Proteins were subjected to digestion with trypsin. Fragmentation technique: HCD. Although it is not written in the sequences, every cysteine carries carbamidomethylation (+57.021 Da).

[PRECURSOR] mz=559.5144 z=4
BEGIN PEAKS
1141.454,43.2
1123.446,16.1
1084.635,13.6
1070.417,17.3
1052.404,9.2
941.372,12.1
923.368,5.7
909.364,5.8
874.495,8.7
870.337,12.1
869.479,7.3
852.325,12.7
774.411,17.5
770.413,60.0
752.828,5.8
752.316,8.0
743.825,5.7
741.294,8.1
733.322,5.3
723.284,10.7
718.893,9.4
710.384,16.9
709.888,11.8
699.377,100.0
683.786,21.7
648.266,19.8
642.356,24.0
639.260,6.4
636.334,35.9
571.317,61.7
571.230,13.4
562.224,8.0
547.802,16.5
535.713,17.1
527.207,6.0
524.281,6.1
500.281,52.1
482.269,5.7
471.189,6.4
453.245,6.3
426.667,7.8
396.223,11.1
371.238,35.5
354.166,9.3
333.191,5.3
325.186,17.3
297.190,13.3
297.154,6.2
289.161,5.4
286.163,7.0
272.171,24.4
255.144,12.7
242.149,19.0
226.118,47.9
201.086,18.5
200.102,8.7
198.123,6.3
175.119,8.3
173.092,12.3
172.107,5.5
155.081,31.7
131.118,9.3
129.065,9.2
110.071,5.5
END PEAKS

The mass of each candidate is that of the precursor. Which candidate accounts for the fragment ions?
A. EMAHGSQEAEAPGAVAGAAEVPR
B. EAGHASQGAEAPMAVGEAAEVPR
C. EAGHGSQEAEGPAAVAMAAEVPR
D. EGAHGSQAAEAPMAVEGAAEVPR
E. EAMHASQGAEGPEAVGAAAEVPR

EMAHGSQEAEAPGAVAGAAEVPR (A).

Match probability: 99%
Peaks accounted for: y7 at 699.377; y5 at 571.317; y8 at 770.413; y4 at 500.281; int APG at 226.118; b11 at 1141.454; y3 at 371.238; int PG at 155.081; y2 at 272.171; y6 at 642.356; b14(2+) at 683.786; b13(2+) at 648.266; int AVA at 242.149; int EA at 201.086; int PGAV at 325.186; b10 at 1070.417; b10(2+) at 535.713; y12(2+) at 547.802; b11-H2O at 1123.446; b11(2+) at 571.230; y2-NH3 at 255.144; b8-H2O at 852.325; int EA-CO at 173.092; b8 at 870.337; b9 at 941.372; int PGAVA at 396.223; b7-H2O at 723.284; int GA at 129.065; b10-H2O at 1052.404; int AGA at 200.102; y1 at 175.119; b7 at 741.294; b11-H2O(2+) at 562.224; b8-H2O(2+) at 426.667; y9 at 869.479; y5(2+) at 286.163; b13-H2O(2+) at 639.260; b9(2+) at 471.189; int PGAVAG at 453.245; int APGA at 297.154; b9-H2O at 923.368; y4-H2O at 482.269; immonium H at 110.071; b15(2+) at 733.322